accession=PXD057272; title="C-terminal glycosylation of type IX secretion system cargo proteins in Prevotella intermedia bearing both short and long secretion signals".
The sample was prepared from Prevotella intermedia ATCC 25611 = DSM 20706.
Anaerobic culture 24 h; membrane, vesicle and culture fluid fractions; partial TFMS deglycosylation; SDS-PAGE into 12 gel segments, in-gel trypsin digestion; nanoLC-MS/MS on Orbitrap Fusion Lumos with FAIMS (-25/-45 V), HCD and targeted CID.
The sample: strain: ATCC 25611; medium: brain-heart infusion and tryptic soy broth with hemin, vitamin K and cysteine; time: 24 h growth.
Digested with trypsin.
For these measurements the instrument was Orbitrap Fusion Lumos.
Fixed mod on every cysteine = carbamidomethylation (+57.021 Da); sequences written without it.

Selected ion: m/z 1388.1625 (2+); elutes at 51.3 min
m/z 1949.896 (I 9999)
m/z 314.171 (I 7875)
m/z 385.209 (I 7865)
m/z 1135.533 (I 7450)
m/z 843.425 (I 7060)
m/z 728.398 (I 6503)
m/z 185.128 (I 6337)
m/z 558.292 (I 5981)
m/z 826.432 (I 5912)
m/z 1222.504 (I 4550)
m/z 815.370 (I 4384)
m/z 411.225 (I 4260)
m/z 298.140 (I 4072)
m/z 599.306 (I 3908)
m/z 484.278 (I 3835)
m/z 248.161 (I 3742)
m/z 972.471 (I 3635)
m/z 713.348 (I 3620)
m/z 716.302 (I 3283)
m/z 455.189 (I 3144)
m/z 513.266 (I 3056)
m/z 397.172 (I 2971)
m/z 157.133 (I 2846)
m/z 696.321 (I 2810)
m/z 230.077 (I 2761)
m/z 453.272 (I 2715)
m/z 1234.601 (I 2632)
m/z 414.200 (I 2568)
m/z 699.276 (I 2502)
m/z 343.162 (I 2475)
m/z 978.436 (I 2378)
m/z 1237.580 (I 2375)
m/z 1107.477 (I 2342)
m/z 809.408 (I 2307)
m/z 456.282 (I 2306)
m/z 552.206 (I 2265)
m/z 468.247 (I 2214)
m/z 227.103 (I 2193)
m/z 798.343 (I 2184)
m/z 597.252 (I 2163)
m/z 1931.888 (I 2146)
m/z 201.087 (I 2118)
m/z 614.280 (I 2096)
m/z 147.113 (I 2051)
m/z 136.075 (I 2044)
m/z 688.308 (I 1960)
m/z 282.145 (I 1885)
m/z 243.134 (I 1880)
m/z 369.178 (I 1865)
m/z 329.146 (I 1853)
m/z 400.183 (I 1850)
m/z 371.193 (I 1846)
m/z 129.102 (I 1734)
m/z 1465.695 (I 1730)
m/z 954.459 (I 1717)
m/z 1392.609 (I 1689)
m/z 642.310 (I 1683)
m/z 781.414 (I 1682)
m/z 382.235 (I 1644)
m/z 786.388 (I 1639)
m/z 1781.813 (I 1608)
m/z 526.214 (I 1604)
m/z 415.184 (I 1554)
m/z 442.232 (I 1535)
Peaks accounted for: 147.113 (y1+ +K), 248.161 (y2+ +T), 411.225 (y3+ +Y), 558.292 (y4+ +F), 728.398 (y6+ +GI), 843.425 (y7+ +N[Deamidated]), 972.471 (y8+ +E), 1135.533 (y9+ +Y), 1234.601 (y10+ +V), 1781.813 (y16+), 1949.896 (y18+ +PA), 185.128 (b2+ +AL), 314.171 (b3+ +E), 385.209 (b4+ +A), 484.278 (b5+ +V), 599.306 (b6+ +D), 713.348 (b7+ +N), 826.432 (b8+ +I), 129.102 (y1-H2O+), 954.459 (y8-H2O+), 1931.888 (y18-H2O+), 696.321 (b7-NH3+), 809.408 (b8-NH3+), 157.133 (a2+), 456.282 (a5+), 201.087 (internal EA), 230.077 (internal DN), 243.134 (internal LE), 329.146 (internal VDN), 343.162 (internal DNI), 400.183 (internal AVDN), 415.184 (internal EAVD), 442.232 (internal VDNI), 455.189 (internal PAGGGD), 136.075 (imm. Y)
Shortlist:
#1 ALEAVDNIPAGGGDNFVYEN[Deamidated]GIFYTK | 99%
Explained intensity: 65%
Bond coverage: 17 of 25
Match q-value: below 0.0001
Neutral mass: 2774.310 Da
Order taken from the database: A1-L2, P9-A10, G11-F16, G21-I22